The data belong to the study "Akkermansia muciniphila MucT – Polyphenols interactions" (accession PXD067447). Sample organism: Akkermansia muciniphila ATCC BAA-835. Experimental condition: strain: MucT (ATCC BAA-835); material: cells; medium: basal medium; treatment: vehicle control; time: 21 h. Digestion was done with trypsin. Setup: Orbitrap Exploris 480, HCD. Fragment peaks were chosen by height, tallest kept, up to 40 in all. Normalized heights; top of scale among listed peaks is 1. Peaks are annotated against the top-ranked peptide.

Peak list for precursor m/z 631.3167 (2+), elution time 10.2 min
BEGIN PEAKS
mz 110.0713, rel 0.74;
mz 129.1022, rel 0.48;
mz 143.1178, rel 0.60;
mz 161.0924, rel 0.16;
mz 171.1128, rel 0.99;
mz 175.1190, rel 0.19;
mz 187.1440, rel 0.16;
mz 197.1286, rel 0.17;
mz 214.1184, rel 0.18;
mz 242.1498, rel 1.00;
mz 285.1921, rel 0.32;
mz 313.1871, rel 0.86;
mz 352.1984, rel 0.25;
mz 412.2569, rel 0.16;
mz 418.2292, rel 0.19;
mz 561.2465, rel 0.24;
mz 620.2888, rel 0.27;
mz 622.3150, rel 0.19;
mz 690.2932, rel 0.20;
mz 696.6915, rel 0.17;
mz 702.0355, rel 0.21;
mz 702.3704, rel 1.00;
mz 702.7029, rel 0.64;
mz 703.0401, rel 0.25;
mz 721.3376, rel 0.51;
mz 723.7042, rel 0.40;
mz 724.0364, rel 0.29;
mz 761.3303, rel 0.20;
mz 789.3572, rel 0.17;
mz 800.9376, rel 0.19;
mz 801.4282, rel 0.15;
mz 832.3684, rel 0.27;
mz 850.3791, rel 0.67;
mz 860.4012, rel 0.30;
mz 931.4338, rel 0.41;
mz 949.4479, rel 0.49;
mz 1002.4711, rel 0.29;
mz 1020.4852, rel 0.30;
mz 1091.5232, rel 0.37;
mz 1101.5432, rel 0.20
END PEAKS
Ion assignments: 161.0924 [y2], 418.2292 [y4], 620.2888 [y6], 721.3376 [y7], 850.3791 [y8], 949.4479 [y9], 1020.4852 [y10], 1091.5232 [y11], 171.1128 [b2], 242.1498 [b3], 313.1871 [b4], 412.2569 [b5], 1101.5432 [b11], 832.3684 [y8-H2O], 931.4338 [y9-H2O], 1002.4711 [y10-H2O], 143.1178 [a2], 285.1921 [a4], 622.3150 [precursor-H2O++], 214.1184 [int(AAA)]
Top hit: VAAAVETSDKEAA 0.99
Mods: none | Elemental formula: C52H88N14O22 | Monoisotopic mass: 1260.6198 Da | Mass error: -0.7 ppm | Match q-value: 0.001 | Source protein: Small ribosomal subunit protein bS20 (rpsT, B2UM23) | Species: Akkermansia muciniphila | Order not fixed by the main ion series: V1-A2, S8-D9, K10-E11